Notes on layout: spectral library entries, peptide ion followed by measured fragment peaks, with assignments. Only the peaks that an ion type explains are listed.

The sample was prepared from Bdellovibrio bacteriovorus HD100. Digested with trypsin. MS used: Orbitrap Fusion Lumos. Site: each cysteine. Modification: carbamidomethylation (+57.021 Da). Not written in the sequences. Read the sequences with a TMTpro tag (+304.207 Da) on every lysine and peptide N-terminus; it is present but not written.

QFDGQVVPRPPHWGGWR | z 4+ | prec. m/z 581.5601
    120.081 29% (imm(F))
    175.119 12% (y(1))
    228.134 4% (QV internal)
    254.161 21% (PR internal)
    263.102 13% (FD internal)
    285.157 3% (GQV internal)
    305.213 11% (intact tag)
    353.229 6% (VPR internal)
    399.693 6% (y(6) 2+)
    405.279 9% (a(1))
    433.273 100% (b(1))
    448.219 4% (y(7) 2+)
    475.240 18% (y(4))
    496.744 15% (y(8) 2+)
    552.349 6% (a(2))
    563.316 8% (b(2)-NH3)
    574.794 4% (y(9) 2+)
    585.324 6% (PRPPH internal)
    614.808 14% (y(10)-NH3 2+)
    623.322 100% (y(10) 2+)
    661.318 23% (y(5))
    672.855 52% (y(11) 2+)
    695.369 34% (b(3))
    722.390 60% (y(12) 2+)
    752.388 21% (b(4))
    777.906 9% (y(13)-NH3 2+)
    786.415 6% (y(13) 2+)
    806.418 12% (y(14)-NH3 2+)
    814.925 17% (y(14) 2+)
    815.432 21% (y(14) 2+ isotope)
    852.451 6% (a(5))
    872.447 6% (y(15) 2+)
    880.448 30% (b(5))
    895.430 6% (y(7))
    945.979 3% (y(16) 2+)
    946.485 5% (y(16) 2+ isotope)
    975.458 6% (y(8)-NH3)
    979.519 7% (b(6))
    992.483 40% (y(8))
    1228.612 11% (y(10)-NH3)
Confidence: high, 99%